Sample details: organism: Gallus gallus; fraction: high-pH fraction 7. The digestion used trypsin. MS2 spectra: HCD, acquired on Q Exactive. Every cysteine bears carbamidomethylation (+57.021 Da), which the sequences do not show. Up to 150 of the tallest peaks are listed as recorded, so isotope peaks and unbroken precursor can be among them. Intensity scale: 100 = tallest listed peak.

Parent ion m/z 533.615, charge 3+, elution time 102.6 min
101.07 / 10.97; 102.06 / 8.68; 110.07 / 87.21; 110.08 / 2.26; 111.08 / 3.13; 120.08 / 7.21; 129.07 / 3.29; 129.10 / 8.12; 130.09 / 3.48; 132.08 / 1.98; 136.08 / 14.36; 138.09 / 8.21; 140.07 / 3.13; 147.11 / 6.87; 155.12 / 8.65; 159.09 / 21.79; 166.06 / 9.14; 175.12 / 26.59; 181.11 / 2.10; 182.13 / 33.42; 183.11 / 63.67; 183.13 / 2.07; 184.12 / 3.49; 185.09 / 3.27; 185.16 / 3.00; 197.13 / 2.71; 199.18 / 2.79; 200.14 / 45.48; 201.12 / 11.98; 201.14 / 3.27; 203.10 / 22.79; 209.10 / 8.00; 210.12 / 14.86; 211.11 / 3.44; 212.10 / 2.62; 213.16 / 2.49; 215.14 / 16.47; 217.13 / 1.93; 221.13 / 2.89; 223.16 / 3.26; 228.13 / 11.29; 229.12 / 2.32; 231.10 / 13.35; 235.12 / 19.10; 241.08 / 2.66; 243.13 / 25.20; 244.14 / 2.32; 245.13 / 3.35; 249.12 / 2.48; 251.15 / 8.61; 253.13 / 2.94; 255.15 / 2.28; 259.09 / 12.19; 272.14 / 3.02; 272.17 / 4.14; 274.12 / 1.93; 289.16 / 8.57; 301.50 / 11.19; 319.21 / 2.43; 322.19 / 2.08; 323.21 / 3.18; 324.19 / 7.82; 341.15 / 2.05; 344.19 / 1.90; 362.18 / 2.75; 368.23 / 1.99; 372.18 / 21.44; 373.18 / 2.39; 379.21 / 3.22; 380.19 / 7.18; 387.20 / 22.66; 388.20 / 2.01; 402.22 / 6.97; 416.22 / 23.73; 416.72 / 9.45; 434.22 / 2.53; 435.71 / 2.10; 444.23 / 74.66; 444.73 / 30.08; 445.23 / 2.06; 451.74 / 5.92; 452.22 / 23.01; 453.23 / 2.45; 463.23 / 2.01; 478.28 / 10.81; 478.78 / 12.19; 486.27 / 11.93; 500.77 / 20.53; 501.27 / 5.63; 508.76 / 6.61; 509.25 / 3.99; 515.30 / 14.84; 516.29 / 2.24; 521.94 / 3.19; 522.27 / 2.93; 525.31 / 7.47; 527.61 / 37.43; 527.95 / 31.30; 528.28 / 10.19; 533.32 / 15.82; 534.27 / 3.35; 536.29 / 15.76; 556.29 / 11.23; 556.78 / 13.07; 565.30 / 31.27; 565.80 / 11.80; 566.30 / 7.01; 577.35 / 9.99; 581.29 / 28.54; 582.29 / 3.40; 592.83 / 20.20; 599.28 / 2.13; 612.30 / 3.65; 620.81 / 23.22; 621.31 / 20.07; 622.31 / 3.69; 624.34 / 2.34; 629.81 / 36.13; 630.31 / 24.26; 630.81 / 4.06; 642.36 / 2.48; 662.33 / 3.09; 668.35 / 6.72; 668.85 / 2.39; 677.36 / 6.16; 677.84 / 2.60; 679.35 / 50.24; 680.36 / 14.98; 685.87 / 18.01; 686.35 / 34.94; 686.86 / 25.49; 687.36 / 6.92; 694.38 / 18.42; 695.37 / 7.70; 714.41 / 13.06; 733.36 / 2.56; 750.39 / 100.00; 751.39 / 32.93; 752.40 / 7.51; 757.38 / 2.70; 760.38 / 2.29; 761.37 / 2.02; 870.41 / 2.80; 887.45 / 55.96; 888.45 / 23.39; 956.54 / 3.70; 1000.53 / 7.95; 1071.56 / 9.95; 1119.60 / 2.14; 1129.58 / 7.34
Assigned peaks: 175.12 (y1+ +R); 289.16 (y2+ +N); 452.22 (y3+ +Y); 679.35 (y5+ +NL); 750.39 (y6+ +A); 887.45 (y7+ +H); 444.23 (y7++); 1000.53 (y8+ +I); 500.77 (y8++); 1129.58 (y9+ +E); 629.81 (y10++ +E); 686.35 (y11++ +L); 228.13 (b2+ +QV); 272.14 (y2-NH3+); 662.33 (y5-NH3+); 733.36 (y6-NH3+); 870.41 (y7-NH3+); 435.71 (y7-NH3++); 556.29 (y9-H2O++); 556.78 (y9-NH3++); 620.81 (y10-H2O++); 677.84 (y11-NH3++); 210.12 (b2-H2O+); 211.11 (b2-NH3+); 323.21 (b3-H2O+); 324.19 (b3-NH3+); 581.29 (b5-H2O+); 694.38 (b6-H2O+); 416.22 (b7-H2O++); 451.74 (b8-H2O++); 508.76 (b9-H2O++); 509.25 (b9-NH3++); 565.80 (b10-NH3++); 101.07 (a1+); 200.14 (a2+); 527.61 (precursor-H2O+++); 181.11 (internal HA-CO); 185.16 (internal VL-CO); 209.10 (internal HA); 213.16 (internal VL); 215.14 (internal LE-CO); 223.16 (internal IH-CO); 231.10 (internal EE-CO); 241.08 (internal EE-H2O); 243.13 (internal LE); 251.15 (internal IH); 259.09 (internal EE); 322.19 (internal IHA); 362.18 (internal EIH-H2O); 372.18 (internal LEE); 380.19 (internal EIH); 102.06 (imm E); 110.07 (imm H); 136.08 (imm Y); 111.08 (imm H isotope); 201.14 (a2+ isotope); 244.14 (internal LE isotope); 373.18 (internal LEE isotope); 416.72 (b7-H2O++ isotope); 444.73 (y7++ isotope); 445.23 (y7++ 2nd isotope); 501.27 (y8++ isotope); 527.95 (precursor-H2O+++ isotope); 528.28 (precursor-H2O+++ 2nd isotope); 566.30 (b10-NH3++ isotope); 582.29 (b5-H2O+ isotope); 621.31 (y10-H2O++ isotope); 630.31 (y10++ isotope); 630.81 (y10++ 2nd isotope); 680.36 (y5+ isotope); 686.86 (y11++ isotope); 687.36 (y11++ 2nd isotope); 751.39 (y6+ isotope); 752.40 (y6+ 2nd isotope); 888.45 (y7+ isotope)
Proposed peptides:
- QVLEEIHANLYNR	0.99
Modified residues: none
Elemental formula: C70H111N21O22
Monoisotopic mass: 1597.8213 Da
Cleavages seen: 10 of 12
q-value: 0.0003
Precursor neutral mass: 1597.823 Da